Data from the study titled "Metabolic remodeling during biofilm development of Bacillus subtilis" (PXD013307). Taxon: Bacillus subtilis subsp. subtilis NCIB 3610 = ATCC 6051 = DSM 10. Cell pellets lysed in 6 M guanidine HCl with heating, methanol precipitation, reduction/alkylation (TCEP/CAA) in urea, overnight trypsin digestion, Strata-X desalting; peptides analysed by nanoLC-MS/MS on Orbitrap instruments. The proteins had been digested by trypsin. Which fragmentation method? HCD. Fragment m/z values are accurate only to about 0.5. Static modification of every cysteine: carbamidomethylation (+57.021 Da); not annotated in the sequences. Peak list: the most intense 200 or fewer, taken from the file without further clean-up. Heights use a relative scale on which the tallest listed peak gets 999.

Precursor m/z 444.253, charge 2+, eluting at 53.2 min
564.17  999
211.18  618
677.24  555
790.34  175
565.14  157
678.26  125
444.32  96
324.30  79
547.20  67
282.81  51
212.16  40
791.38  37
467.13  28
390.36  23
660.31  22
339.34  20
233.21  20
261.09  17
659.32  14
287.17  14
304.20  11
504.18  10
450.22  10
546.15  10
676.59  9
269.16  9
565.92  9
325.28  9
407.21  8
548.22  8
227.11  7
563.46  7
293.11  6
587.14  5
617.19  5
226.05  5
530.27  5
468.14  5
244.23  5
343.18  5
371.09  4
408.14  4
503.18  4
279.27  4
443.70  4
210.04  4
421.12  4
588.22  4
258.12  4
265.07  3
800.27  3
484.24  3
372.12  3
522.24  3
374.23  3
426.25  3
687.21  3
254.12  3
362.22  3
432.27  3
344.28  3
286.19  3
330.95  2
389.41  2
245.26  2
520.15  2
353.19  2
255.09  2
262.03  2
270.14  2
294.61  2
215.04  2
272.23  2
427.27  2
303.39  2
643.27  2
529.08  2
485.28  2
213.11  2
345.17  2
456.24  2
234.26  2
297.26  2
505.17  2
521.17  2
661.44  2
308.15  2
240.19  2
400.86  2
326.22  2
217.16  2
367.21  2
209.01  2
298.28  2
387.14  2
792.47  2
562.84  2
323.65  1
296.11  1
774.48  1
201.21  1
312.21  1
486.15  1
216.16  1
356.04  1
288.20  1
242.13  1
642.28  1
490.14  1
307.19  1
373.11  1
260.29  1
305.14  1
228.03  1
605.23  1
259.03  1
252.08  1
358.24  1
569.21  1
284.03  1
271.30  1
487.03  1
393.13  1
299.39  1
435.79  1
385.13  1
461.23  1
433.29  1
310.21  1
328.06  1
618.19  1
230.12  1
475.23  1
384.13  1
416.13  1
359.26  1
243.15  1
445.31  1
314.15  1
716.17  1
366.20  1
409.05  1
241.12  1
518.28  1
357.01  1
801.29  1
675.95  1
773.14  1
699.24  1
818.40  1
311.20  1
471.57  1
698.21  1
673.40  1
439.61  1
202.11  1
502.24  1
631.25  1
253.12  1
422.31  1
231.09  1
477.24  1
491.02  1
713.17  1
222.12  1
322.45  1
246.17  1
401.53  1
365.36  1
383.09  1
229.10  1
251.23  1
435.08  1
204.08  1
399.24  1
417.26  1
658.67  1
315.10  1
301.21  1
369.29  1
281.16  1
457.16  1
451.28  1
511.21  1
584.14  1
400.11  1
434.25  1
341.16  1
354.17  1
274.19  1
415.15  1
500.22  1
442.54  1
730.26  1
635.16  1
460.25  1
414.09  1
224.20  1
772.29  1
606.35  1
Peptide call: PIIPYER [99%]
PTMs: none; Calculated monoisotopic mass: 886.4913 Da; Share of listed intensity explained: 83%; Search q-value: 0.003; Species: Bacillus subtilis; Neutral mass: 886.491 Da; Peptide ends: one end was not made by the enzyme; Stretches of unproven order: Y5-R7
Labelled peaks: 211.18 -> b(2), 282.81 -> y(4)^2+, 324.30 -> b(3), 339.34 -> y(5)^2+, 467.13 -> y(3), 468.14 -> y(3) isotope, 547.20 -> y(4)-NH3, 548.22 -> y(4)-NH3 isotope, 564.17 -> y(4), 565.14 -> y(4) isotope, 660.31 -> y(5)-NH3, 661.44 -> y(5)-NH3 isotope, 677.24 -> y(5), 678.26 -> y(5) isotope, 790.34 -> y(6), 791.38 -> y(6) isotope